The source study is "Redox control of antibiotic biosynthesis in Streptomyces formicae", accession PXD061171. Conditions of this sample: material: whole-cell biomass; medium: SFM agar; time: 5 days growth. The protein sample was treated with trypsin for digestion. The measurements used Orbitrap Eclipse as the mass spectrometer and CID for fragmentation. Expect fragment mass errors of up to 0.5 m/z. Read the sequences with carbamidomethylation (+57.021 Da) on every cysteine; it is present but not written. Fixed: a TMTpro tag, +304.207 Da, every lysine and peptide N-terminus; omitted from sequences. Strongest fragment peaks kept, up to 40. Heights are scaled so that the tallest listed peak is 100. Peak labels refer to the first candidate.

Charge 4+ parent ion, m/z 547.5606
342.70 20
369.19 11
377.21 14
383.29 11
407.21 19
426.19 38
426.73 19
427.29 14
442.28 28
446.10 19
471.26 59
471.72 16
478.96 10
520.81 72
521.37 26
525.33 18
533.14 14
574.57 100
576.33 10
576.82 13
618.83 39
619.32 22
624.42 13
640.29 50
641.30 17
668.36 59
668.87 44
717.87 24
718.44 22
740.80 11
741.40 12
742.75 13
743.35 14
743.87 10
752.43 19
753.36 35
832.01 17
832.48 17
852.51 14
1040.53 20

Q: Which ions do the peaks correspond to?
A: b_3^2 342.70, y_3 369.19, y_7^2 or y_11-H2O^3 377.21, y_11^3 383.29, b_4^2 407.21, y_4 426.19, y_8^2 426.73, b_1 442.28, b_5^2 471.26, b_6^2 520.81, y_5 525.33, y_11^2 574.57, b_8^2 618.83, y_6 640.29, y_6 isotope 641.30, b_9^2 668.36, b_10^2 717.87, y_14^2 752.43, y_7 753.36, b_12^2 832.01, y_8 852.51, b_6 1040.53

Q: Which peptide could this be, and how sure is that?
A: HLEEQVPVVVLDVGHGR, secure, 99%

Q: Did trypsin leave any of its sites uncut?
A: No site was missed.

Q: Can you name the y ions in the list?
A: y3, y4, y5, y6, y7, y8, y11 and y14.

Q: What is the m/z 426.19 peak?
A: The peak at m/z 426.19 is the ion y_4, which here means the last 4 residues (GHGR), charge 1+.

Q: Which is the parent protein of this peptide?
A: Ferrichrome ABC transporter (KY5_7835, A0A291QN08), residues 114 to 130.